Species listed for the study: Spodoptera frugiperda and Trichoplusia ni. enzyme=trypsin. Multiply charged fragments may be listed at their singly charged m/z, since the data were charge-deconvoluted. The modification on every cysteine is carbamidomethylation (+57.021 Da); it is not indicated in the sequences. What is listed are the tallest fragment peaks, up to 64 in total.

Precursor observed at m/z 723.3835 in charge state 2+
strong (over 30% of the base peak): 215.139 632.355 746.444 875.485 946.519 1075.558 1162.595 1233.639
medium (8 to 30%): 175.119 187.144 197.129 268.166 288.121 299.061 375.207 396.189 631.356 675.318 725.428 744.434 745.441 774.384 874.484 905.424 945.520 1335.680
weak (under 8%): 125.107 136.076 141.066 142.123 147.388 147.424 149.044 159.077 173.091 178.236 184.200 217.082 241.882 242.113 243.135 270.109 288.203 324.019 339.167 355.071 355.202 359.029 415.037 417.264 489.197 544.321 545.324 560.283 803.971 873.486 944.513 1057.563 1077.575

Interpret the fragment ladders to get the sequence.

Precursor m/z 723.3835 at 2+ works out to 1444.752 Da neutral mass.

y series, read from the C-terminus, beginning at water plus a proton (19.018):
y1 175.119: +156.101 = R
y2 288.203: +113.084 = L/I
y4 544.321: +256.118 = perhaps Q + Q
y5 631.356: +87.035 = S
y6 744.434: +113.078 = L/I
y7 873.486: +129.052 = E
y8 944.513: +71.027 = A
From the last y ion to the intact peptide (MH+): 501.25 = an unresolved gap

These singly charged ions give only part of the sequence: <501.25>AELS<256.118>LR. L is written for L/I.

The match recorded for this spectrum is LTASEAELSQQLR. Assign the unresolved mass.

501.25: LTASE, 501.243 by calculation
256.118: QQ, 256.117 by calculation
Peptide mass: 1444.752 Da (calculated).

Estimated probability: 99%
Matched peaks:
y1: 175.119
y2: 288.203
y4: 544.321
y5: 631.356
y6: 744.434
y7: 873.486
y8: 944.513
b2: 215.139
b2-H2O: 197.129
b3-H2O: 268.166
b4-H2O: 355.202
a2: 187.144